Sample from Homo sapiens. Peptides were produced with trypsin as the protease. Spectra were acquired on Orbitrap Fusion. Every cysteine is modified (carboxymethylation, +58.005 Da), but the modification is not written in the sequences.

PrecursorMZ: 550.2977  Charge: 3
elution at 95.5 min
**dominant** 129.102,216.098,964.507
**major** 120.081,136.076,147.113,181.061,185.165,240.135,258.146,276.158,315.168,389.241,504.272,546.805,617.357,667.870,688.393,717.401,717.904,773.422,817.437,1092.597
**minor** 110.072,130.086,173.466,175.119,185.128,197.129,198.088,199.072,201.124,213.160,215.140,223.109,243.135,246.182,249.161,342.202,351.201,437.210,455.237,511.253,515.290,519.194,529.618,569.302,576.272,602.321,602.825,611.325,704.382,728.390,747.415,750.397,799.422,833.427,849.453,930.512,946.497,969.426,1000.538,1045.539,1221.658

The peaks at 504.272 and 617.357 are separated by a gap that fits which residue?
The step is 113.085; leucine or isoleucine (L/I) has residue mass 113.084 and matches it.

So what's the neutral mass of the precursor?
It is 1647.871 Da, since (m/z − 1.00728) × 3 gives that value.

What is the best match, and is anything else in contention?
SQVIEKFEALDIEK - near certain

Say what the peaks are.
mz,ion
120.081,imm. F
129.102,y1-H2O
130.086,y1-NH3
147.113,y1
185.128,AL internal
185.165,VI-CO internal
198.088,b2-H2O
199.072,b2-NH3
213.160,VI internal
215.140,IE-CO internal
216.098,b2
243.135,IE internal
258.146,y2-H2O
276.158,y2
315.168,b3
342.202,VIE internal
389.241,y3
504.272,y4
546.805,y9^2+
602.321,y10-H2O^2+
602.825,y10-NH3^2+
611.325,y10^2+
617.357,y5
667.870,y11^2+
688.393,y6
717.401,y12^2+
717.904,y12^2+ 13C
799.422,y7-H2O
817.437,y7
946.497,y8-H2O
964.507,y8
1092.597,y9
1221.658,y10

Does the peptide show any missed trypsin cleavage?
Yes: after K6 (1 in all).